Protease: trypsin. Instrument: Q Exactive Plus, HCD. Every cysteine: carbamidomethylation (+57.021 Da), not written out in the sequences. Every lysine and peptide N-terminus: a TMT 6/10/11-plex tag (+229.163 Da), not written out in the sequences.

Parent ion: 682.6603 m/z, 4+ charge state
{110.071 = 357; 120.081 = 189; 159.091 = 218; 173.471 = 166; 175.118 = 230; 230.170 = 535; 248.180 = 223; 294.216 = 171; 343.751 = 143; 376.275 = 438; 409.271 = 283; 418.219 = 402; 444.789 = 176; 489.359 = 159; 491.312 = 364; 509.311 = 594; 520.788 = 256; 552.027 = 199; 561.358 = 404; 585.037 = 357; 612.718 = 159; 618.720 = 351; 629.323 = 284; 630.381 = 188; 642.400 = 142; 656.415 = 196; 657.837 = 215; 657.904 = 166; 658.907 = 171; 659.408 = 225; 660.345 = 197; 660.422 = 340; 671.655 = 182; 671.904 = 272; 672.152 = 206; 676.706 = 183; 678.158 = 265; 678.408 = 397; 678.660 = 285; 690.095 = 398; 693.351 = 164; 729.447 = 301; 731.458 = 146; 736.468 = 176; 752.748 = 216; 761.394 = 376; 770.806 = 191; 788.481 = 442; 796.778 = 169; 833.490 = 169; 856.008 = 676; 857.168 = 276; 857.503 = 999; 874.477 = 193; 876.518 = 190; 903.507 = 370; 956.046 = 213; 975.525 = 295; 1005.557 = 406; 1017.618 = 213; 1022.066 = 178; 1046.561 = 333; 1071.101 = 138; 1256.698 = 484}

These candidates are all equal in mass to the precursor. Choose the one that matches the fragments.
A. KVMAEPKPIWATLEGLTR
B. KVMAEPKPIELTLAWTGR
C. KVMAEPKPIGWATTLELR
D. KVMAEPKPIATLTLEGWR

The answer is KVMAEPKPIATLTLEGWR, option D. Matched ions (b and y): 15 for A, 15 for B, 16 for C and 25 for D.

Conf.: near certain, 99%
Peak annotations:
| m/z | ion |
|---|---|
| 159.091 | imm. W |
| 175.118 | y(1) |
| 230.170 | cleaved tag |
| 294.216 | b(1)(2+) |
| 343.751 | b(2)(2+) |
| 409.271 | b(3)(2+) |
| 418.219 | y(3) |
| 444.789 | b(4)(2+) |
| 491.312 | b(7)(3+) |
| 509.311 | b(5)(2+) |
| 561.358 | b(9)(3+) |
| 585.037 | b(10)(3+) |
| 618.720 | b(11)(3+) |
| 656.415 | b(12)(3+) |
| 660.345 | y(5) |
| 678.158 | precursor-H2O(4+) |
| 678.408 | precursor-NH3(4+) |
| 678.660 | precursor-NH3(4+) M+1 |
| 690.095 | b(13)(3+) |
| 736.468 | b(7)(2+) |
| 761.394 | y(6) |
| 770.806 | b(15)(3+) |
| 856.008 | y(13)(2+) |
| 874.477 | y(7) |
| 956.046 | y(15)(2+) |
| 975.525 | y(8) |
| 1017.618 | b(5) |
| 1046.561 | y(9) |
| 1071.101 | y(17)(2+) |
| 1256.698 | y(11) |
Probably mixed in: TIWVFEHDGAGNLK (3+), giving y(1) 376.275, y(2) 489.359, b(3) 630.381, y(4) 660.422, b(4) 729.447, y(5) 731.458, y(6) 788.481, b(5) 876.518, y(7) 903.507, b(6) 1005.557